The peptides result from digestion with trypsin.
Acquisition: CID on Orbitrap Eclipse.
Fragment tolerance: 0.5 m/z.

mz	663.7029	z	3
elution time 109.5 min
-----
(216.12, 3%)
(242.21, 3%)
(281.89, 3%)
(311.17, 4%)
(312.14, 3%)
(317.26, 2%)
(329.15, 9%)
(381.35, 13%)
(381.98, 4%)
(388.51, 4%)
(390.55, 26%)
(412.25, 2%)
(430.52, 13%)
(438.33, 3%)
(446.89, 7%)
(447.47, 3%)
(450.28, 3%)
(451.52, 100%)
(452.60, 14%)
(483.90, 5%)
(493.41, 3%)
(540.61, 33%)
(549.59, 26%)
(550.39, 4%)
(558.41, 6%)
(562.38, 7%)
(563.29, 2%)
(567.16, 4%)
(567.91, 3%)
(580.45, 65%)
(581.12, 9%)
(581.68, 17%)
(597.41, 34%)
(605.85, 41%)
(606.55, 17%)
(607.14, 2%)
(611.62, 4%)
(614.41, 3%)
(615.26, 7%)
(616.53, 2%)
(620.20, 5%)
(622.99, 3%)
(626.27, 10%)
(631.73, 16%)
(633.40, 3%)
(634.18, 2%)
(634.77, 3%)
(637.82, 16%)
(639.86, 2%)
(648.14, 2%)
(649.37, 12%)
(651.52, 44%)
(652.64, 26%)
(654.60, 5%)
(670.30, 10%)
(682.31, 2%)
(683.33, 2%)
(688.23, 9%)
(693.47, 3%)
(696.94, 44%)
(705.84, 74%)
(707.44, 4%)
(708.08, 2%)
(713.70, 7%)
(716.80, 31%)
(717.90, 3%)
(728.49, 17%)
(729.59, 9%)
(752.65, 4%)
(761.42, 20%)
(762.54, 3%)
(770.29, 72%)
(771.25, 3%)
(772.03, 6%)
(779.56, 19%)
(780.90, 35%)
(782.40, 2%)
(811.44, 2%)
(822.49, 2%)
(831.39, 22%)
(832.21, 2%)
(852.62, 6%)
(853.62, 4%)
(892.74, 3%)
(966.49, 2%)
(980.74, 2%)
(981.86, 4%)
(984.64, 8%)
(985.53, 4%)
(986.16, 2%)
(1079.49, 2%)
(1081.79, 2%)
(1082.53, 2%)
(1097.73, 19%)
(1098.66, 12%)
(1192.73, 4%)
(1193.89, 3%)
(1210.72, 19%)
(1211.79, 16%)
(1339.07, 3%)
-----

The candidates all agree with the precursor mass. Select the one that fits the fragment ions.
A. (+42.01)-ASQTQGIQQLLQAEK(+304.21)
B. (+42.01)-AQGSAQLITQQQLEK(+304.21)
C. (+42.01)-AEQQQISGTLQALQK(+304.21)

(A)
Matched b and y ions: 22 for A, 5 for B and 6 for C.

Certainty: 0.99
Identified fragments:
451.52  y1
705.84  b13²⁺
770.29  b14²⁺
580.45  y2
651.52  y3
605.85  b11²⁺
780.90  y11²⁺
540.61  b10-H2O²⁺
716.80  y10²⁺
549.59  b10²⁺
390.55  y4²⁺
831.39  y12²⁺
1210.72  b11
1097.73  b10
779.56  y4
728.49  b7
1211.79  b11+i
631.73  y8²⁺
452.60  y1+i
1098.66  b10+i
670.30  b12²⁺
688.23  y9²⁺
329.15  b3
729.59  b7+i
984.64  b9
446.89  y5²⁺
558.41  b5
985.53  b9+i
1192.73  b11-H2O
1193.89  b11-H2O+i
892.74  y5
412.25  b4-H2O